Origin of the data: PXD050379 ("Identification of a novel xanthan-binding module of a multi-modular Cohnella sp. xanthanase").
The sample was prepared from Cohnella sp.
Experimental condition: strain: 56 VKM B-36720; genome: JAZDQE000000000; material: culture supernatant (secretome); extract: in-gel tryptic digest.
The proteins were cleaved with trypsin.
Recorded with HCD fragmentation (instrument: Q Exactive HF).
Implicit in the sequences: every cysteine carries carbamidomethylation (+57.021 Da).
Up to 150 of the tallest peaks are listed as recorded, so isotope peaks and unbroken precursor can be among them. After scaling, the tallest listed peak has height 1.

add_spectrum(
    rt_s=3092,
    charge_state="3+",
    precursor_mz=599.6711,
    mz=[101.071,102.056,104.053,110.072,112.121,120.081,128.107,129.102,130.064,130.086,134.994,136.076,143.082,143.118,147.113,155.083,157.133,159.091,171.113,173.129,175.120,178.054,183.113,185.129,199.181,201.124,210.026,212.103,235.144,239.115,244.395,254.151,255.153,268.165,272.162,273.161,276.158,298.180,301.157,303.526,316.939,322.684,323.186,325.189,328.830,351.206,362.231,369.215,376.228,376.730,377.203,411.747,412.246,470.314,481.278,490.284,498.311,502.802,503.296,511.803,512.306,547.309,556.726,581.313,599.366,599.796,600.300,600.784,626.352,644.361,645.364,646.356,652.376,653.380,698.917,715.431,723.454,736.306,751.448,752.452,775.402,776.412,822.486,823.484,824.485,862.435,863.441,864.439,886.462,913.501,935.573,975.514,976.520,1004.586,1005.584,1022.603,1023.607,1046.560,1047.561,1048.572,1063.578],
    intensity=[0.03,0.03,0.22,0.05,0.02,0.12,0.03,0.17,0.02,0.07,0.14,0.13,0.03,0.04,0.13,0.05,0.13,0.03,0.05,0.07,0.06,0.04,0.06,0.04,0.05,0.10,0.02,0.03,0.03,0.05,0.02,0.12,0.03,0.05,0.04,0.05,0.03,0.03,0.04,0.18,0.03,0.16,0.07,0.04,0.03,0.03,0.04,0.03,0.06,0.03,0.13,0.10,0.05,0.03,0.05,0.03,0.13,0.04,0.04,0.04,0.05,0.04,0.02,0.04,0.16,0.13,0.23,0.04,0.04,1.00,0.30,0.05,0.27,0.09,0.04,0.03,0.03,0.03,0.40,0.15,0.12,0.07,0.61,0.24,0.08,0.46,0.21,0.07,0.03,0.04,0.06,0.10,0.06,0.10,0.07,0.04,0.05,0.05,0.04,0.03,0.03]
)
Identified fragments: 147.113 y1+ +K, 276.158 y2+ +E, 377.203 y3+ +T, 490.284 y4+ +L, 547.309 y5+ +G, 644.361 y6+ +P, 322.684 y6++, 775.402 y7+ +M, 862.435 y8+ +S, 975.514 y9+ +I, 1046.560 y10+ +A, 498.311 b5+, 298.180 b6++ +P, 652.376 b7+ +G, 751.448 b8+ +V, 376.228 b8++, 822.486 b9+ +A, 411.747 b9++, 935.573 b10+ +I, 1022.603 b11+ +S, 511.803 b11++, 129.102 y1-H2O+, 130.086 y1-NH3+, 626.352 y6-H2O+, 268.165 b3-NH3+, 481.278 b5-NH3+, 1004.586 b11-H2O+, 502.802 b11-H2O++, 503.296 b11-NH3++, 723.454 a8+, 143.118 int(VA-CO), 155.083 int(PG), 157.133 int(AI-CO), 171.113 int(VA), 173.129 int(IS-CO), 183.113 int(IS-H2O), 185.129 int(AI), 201.124 int(IS), 254.151 int(VPG), 272.162 int(AIS), 325.189 int(PGVA), 369.215 int(PGLT), 102.056 imm E, 104.053 imm M, 255.153 int(VPG) M+1, 323.186 y6++ M+1, 376.730 b8++ M+1, 412.246 b9++ M+1, 512.306 b11++ M+1, 645.364 y6+ M+1, 653.380 b7+ M+1, 752.452 b8+ M+1, 776.412 y7+ M+1, 823.484 b9+ M+1, 824.485 b9+ M+2, 863.441 y8+ M+1, 864.439 y8+ M+2, 976.520 y9+ M+1, 1005.584 b11-H2O+ M+1, 1023.607 b11+ M+1, 1047.561 y10+ M+1, 1048.572 y10+ M+2
ID: KGVNVPGVAISMPGLTEK, probability 50% or KGVNVPGVAISMPGITEK, probability 50%
The sequence fits with Ile and with Leu.